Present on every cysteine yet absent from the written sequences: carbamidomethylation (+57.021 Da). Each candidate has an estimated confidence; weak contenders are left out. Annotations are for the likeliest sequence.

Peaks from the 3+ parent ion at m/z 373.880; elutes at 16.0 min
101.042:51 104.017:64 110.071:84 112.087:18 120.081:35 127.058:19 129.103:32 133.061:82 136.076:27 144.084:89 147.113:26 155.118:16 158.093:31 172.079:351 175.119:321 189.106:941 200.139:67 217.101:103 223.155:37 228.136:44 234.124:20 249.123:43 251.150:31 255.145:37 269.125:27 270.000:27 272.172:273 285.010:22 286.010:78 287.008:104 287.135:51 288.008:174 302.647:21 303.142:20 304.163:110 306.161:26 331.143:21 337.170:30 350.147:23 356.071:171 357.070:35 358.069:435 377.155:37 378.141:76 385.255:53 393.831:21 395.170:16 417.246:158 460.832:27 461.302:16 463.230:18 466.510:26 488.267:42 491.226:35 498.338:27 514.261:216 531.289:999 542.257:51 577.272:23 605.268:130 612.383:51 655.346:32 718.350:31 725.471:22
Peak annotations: 175.12 (y1); 272.17 (y2); 385.26 (y3); 498.34 (y4); 612.38 (y5); 725.47 (y6); 395.17 (b3); 158.09 (y1-NH3); 255.15 (y2-NH3); 377.16 (b3-H2O); 378.14 (b3-NH3); 491.23 (b4-NH3); 605.27 (b5-NH3); 302.65 (b5-H2O^2+); 303.14 (b5-NH3^2+); 718.35 (b6-NH3); 110.07 (Imm-H); 112.09 (Imm-R-NH3)
Putative peptide: QEHLNLLPR
Match confidence: almost certain
Mods: none; Elemental formula: C49H82N16O14; Calculated mass: 1118.6196 Da; Intensity explained: 20%; Backbone bonds with an ion: 6 of 8; Protein's organism: Saccharomyces cerevisiae

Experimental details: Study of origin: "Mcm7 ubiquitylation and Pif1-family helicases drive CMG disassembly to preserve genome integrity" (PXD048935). In terms of species, the sample is from Saccharomyces cerevisiae. The proteins were cleaved with trypsin. Acquisition was done on Orbitrap Exploris 480.